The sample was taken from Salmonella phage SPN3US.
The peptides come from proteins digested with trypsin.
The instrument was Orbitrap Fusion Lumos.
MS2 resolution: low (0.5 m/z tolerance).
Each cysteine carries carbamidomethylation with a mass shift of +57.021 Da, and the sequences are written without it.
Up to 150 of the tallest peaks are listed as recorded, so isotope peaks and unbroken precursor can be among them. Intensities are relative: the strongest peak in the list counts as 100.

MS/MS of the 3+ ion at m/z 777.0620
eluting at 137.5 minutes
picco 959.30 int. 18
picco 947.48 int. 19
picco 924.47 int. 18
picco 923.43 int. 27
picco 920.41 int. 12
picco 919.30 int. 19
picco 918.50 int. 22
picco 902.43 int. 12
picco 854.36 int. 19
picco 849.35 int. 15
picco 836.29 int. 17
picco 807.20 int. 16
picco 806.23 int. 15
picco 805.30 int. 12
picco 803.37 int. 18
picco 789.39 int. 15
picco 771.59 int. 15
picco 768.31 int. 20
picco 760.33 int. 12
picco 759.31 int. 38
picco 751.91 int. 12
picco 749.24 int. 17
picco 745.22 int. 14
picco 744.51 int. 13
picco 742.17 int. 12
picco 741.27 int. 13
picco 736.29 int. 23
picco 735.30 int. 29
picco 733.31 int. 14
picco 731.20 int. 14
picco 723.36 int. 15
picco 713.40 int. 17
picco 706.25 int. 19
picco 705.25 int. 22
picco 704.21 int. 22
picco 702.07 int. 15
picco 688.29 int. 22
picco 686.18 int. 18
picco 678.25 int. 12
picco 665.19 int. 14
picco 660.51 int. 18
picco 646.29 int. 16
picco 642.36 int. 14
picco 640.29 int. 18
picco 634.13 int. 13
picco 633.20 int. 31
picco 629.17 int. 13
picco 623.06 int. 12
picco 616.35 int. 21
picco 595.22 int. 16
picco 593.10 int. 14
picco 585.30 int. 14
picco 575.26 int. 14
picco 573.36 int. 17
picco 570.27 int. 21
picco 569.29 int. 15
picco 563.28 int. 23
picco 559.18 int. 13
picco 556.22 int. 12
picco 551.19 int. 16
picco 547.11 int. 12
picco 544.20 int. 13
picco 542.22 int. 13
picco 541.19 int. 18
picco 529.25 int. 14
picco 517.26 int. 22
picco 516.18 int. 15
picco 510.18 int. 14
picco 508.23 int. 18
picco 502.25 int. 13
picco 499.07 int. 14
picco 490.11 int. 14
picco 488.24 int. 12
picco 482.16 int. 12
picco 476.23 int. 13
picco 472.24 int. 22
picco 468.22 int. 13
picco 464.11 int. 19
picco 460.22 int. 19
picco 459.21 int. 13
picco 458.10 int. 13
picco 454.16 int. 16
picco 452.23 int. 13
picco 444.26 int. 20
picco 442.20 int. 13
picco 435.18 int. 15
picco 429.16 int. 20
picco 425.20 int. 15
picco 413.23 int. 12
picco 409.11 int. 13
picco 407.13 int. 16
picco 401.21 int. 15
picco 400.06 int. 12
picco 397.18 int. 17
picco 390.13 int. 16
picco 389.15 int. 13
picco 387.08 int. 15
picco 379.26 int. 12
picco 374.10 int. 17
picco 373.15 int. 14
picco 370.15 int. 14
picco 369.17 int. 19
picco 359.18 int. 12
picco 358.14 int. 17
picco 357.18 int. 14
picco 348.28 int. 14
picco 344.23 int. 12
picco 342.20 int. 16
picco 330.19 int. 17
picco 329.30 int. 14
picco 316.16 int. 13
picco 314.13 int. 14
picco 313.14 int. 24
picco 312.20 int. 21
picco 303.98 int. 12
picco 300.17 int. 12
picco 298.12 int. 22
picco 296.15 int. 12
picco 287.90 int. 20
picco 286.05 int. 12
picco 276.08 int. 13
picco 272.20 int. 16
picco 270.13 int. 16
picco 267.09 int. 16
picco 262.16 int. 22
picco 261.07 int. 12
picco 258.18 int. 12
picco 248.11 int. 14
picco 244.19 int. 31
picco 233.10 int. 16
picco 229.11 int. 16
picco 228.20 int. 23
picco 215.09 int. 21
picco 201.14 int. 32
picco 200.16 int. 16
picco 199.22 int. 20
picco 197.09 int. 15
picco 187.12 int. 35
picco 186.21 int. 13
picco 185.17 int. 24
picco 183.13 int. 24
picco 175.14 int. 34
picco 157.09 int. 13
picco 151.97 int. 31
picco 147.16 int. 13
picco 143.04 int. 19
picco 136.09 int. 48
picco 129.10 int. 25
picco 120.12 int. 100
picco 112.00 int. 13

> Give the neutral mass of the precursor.
Using (m/z − 1.00728) × 3, the mass is 2328.164 Da.

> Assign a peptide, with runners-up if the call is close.
FFLNTLLGMGGFIDVAGM(ox)ANPK
How sure: near certain, 99%

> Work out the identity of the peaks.
244.19 (y2); 358.14 (y3); 429.16 (y4); 633.20 (y6); 704.21 (y7); 803.37 (y8); 390.13 (b3-H2O); 267.09 (a2); 849.35 (b7 or b16++); 120.12 (Imm-F); 634.13 (y6 iso1)